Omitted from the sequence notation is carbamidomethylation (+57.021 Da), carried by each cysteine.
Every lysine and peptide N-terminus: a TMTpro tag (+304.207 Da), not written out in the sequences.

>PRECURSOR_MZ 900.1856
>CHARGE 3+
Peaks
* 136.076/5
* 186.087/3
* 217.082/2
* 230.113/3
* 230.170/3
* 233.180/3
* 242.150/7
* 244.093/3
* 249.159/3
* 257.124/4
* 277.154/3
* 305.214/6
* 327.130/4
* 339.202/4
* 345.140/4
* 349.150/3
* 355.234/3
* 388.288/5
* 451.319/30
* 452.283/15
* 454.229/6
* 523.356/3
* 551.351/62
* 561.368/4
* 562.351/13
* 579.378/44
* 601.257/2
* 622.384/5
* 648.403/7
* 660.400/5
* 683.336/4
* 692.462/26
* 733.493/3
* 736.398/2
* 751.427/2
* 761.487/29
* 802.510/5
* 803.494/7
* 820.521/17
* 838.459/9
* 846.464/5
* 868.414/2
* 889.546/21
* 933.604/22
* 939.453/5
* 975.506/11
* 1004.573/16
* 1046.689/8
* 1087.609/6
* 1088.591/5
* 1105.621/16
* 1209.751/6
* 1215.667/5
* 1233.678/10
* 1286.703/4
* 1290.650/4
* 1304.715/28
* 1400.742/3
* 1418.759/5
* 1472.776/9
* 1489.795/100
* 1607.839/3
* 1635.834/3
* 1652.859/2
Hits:
  FVPIQDTQANAYILQIQK (0.99)
Mods: only the fixed ones
Precursor error: -0.0 ppm
Share of listed intensity explained: 90%
Cleavages seen: 17 of 17
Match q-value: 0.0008
Stretches of unproven order: none
Ions assigned:
- 451.319: y1
- 579.378: y2
- 692.462: y3
- 820.521: y4
- 933.604: y5
- 1046.689: y6
- 1209.751: y7
- 452.283: b1
- 551.351: b2
- 648.403: b3
- 761.487: b4
- 889.546: b5
- 1004.573: b6
- 1105.621: b7
- 1233.678: b8
- 1304.715: b9
- 1418.759: b10
- 1489.795: b11
- 1652.859: b12
- 561.368: y2-H2O
- 562.351: y2-NH3
- 802.510: y4-H2O
- 803.494: y4-NH3
- 1087.609: b7-H2O
- 1088.591: b7-NH3
- 1215.667: b8-H2O
- 1286.703: b9-H2O
- 1400.742: b10-H2O
- 1472.776: b11-NH3
- 1635.834: b12-NH3
- 523.356: a2
- 733.493: a4
- 186.087: int AN
- 217.082: int DT
- 230.113: int TQ
- 242.150: int IQ
- 244.093: int QD
- 249.159: int YI-CO
- 257.124: int ANA
- 277.154: int YI
- 327.130: int QDT-H2O
- 339.202: int PIQ
- 345.140: int QDT
- 349.150: int NAY
- 355.234: int ILQ
- 454.229: int PIQD
- 683.336: int PIQDTQ
- 136.076: imm. Y
- 305.214: whole tag

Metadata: The sample originates from Python bivittatus. Sample details: material: heart ventricle tissue; mixed: pooled feeding timepoints (TMT multiplex). Peptides were generated by digestion with trypsin. For these measurements the instrument was Q Exactive HF-X. Charge deconvolution was applied to those fragments whose charge was readable.